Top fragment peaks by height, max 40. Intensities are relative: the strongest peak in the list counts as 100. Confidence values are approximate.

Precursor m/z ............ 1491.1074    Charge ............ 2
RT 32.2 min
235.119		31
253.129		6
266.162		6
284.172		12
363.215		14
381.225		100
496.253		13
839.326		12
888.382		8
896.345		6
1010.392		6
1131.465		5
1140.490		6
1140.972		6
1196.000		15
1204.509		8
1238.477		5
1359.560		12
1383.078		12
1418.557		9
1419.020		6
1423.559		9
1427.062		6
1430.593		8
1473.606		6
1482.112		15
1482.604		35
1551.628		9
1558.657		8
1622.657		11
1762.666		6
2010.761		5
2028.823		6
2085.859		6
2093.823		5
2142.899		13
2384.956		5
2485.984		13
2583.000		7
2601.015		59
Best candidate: TDNAGDQHGGGGGGGGGAGAAGGGGGGENYDDPHK (prob. 90%)
Chemical formula: C116H169N43O51
Precursor error: +1.7 ppm
Matched intensity: 90%
Protein match: Heterogeneous nuclear ribonucleoprotein L (HNRNPL, P14866)
Position in protein: 63-97
Stretches of unproven order: T1-D2, N3-D6, G16-A18, G19-A20, G26-E28, N29-D31, H34-K35
Explained peaks: 284.172 [y2] | 381.225 [y3] | 496.253 [y4] | 888.382 [y7] | 1131.465 [y10] | 1359.560 [y14] | 1430.593 [y15] | 1558.657 [y17] | 2028.823 [y25] | 2085.859 [y26] | 2142.899 [y27] | 1140.490 [y28^2] | 1204.509 [y29^2] | 1383.078 [y33^2] | 839.326 [b8] | 896.345 [b9] | 1010.392 [b11] | 1238.477 [b15] | 1423.559 [b18] | 1551.628 [b20] | 1622.657 [b21] | 2093.823 [b28] | 2485.984 [b31] | 2601.015 [b32] | 266.162 [y2-H2O] | 363.215 [y3-H2O] | 1196.000 [y29-NH3^2] | 2583.000 [b32-H2O] | 1482.112 [precursor-H2O^2] | 1482.604 [precursor-NH3^2] | 235.119 [int(PH)]

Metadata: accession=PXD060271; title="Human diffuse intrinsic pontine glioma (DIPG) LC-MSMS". organism=Homo sapiens. Conditions of this sample: material: cells; extract: anti-Flag immunoprecipitation. The peptides come from proteins digested with trypsin. Spectra from Q Exactive HF, fragmentation method HCD.